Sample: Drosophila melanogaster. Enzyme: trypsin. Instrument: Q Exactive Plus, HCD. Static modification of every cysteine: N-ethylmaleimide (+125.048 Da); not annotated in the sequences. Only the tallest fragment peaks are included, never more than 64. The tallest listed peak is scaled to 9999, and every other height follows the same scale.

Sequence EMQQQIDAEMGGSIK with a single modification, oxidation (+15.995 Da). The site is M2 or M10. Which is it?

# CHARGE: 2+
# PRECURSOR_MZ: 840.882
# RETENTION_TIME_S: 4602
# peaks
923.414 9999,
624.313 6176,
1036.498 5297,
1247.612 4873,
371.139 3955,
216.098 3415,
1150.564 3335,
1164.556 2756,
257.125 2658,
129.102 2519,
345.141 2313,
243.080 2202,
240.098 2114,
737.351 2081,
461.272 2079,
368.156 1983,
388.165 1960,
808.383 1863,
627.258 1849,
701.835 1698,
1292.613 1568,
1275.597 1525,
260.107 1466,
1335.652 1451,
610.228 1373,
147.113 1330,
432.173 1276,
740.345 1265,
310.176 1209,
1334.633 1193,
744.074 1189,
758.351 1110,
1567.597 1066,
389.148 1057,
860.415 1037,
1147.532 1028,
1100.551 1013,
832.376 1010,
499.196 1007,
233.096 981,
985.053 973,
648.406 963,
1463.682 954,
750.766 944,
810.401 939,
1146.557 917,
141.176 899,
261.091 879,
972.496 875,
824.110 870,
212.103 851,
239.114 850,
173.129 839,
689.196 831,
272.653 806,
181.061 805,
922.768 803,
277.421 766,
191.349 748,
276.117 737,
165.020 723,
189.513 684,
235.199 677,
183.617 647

The location is M10: EMQQQIDAEM(+15.99)GGSIK. What is seen for y9 at 923.414, y10 at 1036.498 and y11 at 1164.556 fits M10 and does not fit M2.

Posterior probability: 0.99
Peak labels:
ion	m/z
y9	923.414
y10	1036.498
b3-18	371.139
y11	1164.556
internal-QQ	257.125
y1-18	129.102
b2-18	243.080
y7	737.351
y5	461.272
internal-MQQ	388.165
y8	808.383
b5-18	627.258
y13-18^2	701.835
y12	1292.613
y12-17	1275.597
internal-MQ	260.107
y1	147.113
b6-18	740.345
b6	758.351
b3	389.148
y11-17	1147.532
y11-64	1100.551
prec-17^2	832.376
b4-18	499.196
a2	233.096
y11-18	1146.557
b2	261.091
y10-64	972.496